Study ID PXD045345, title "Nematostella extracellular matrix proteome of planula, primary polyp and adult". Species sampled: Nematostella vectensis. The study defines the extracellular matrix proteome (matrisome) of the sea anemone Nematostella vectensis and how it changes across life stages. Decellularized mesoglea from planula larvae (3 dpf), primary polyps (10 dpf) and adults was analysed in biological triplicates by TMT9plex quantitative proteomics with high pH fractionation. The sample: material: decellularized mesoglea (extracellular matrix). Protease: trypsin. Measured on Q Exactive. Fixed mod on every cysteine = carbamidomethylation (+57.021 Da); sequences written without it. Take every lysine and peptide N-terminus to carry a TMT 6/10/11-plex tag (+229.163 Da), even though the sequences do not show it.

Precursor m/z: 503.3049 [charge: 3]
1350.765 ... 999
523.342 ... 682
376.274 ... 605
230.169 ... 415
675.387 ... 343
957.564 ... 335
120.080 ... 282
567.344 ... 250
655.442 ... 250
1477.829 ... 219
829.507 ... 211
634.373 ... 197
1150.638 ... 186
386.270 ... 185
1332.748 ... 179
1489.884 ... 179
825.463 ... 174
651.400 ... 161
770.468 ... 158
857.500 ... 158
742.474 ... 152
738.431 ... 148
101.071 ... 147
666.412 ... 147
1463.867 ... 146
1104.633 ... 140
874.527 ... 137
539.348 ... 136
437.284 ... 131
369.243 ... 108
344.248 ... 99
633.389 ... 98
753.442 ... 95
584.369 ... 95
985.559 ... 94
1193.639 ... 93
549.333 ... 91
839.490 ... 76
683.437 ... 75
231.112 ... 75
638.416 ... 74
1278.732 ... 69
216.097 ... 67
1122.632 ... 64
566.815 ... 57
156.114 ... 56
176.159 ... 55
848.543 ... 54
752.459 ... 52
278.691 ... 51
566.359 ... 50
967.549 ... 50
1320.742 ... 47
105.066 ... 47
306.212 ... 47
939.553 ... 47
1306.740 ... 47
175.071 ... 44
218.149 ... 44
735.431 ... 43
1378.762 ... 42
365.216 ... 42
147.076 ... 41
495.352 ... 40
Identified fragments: y1 = 376.274 | y2 = 523.342 | y3 = 651.400 | y4 = 738.431 | y5 = 825.463 | y8 = 1122.632 | b1 = 386.270 | b3 = 584.369 | b4 = 683.437 | b5 = 770.468 | b6 = 857.500 | b7 = 985.559 | b8^2 = 566.815 | y3-H2O = 633.389 | y3-NH3 = 634.373 | b3-H2O = 566.359 | b3-NH3 = 567.344 | b4-NH3 = 666.412 | b5-H2O = 752.459 | b5-NH3 = 753.442 | b6-H2O = 839.490 | b7-H2O = 967.549 | a4 = 655.442 | a5 = 742.474 | a6 = 829.507 | a7 = 957.564 | internal SS-CO = 147.076 | internal SS = 175.071 | internal SQ = 216.097 | imm. Q = 101.071 | imm. F = 120.080 | intact tag = 230.169
Best hit: RPTVSSQFK (0.99)
PTMs: only the fixed ones; Calculated mass: 1506.8924 Da; Precursor error: +0.3 ppm; Cleavages seen: 7 of 8; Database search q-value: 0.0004; From protein: Myosin VIIa (NEMVEDRAFT_v1g162932, A7RUQ0); Species: Nematostella vectensis; Measured neutral mass: 1506.893 Da; Stretches of unproven order: P2-T3